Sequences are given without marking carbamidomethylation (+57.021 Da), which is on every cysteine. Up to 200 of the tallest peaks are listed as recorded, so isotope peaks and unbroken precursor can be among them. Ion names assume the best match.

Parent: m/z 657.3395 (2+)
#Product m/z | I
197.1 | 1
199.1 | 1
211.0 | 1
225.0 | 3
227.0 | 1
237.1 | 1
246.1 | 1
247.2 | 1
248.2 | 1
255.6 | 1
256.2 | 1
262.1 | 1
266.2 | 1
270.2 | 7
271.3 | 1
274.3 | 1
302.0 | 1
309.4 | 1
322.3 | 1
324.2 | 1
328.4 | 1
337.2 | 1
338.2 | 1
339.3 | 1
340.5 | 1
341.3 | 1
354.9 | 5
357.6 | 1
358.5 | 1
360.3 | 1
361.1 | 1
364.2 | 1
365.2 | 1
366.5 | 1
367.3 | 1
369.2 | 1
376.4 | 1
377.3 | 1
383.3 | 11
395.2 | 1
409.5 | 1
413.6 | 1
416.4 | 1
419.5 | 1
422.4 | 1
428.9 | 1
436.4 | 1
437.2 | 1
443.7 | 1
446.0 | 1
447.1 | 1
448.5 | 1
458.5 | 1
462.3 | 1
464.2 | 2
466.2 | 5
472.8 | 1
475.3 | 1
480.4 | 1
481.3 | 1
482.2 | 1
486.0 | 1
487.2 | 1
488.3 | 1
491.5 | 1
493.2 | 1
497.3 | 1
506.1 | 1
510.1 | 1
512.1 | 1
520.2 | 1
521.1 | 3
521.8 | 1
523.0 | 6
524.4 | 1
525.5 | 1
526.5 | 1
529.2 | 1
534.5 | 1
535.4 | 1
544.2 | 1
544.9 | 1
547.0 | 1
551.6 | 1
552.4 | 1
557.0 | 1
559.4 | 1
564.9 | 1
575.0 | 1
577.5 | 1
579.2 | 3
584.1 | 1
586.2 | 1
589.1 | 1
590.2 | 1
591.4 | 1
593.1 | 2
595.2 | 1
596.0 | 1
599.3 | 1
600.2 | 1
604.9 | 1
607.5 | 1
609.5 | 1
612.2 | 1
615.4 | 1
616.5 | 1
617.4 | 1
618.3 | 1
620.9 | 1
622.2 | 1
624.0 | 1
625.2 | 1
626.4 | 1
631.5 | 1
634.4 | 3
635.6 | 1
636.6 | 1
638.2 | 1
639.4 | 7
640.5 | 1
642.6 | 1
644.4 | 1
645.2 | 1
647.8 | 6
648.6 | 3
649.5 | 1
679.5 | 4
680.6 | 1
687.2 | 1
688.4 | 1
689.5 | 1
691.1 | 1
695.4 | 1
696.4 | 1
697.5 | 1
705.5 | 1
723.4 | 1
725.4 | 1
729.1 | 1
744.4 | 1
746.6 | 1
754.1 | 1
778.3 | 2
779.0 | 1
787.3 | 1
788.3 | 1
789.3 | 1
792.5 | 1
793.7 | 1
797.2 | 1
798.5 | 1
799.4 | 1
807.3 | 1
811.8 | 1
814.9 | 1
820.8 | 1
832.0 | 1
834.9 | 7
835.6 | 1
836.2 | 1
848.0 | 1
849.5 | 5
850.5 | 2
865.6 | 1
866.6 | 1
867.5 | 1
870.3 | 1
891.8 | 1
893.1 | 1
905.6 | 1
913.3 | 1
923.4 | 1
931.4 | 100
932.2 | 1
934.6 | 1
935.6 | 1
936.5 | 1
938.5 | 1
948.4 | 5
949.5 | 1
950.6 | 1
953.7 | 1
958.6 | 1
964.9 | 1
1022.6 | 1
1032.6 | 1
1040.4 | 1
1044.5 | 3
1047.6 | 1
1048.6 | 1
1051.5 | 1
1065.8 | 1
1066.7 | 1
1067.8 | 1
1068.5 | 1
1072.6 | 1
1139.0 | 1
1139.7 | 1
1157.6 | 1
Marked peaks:
931.4,y8
466.2,y8(2+)
1044.5,y9
523.0,y9(2+)
579.2,y10(2+)
270.2,b3
383.3,b4
Shortlist:
  GVLIPENETDAR	99%
Chemical formula: C55H92N16O21 | Backbone bonds with an ion: 3 of 11 | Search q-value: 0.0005 | Observed mass: 1312.664 Da | Residues whose order the peaks leave open: G1-V2, P5-R12

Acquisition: Organisms in this study: Acetobacterium wieringae and Anaerotignum neopropionicum DSM 3847. Conditions of this sample: strain: Acetobacterium wieringae strain JM + Anaerotignum neopropionicum DSM 3847; material: cell pellet; treatment: carbon monoxide with 20 mM acetate; medium: basal medium with 1 mM formate, 0.1 g/L yeast extract, 20 mM acetate, CO/N2/CO2 (50:30:20) headspace; time: day 15; extract: SDS lysate, in-gel trypsin digest; fraction: gel slice 3. Proteolytic enzyme: trypsin. Measured on LTQ Orbitrap (CID). The fragment scans are low resolution (about ±0.5 m/z).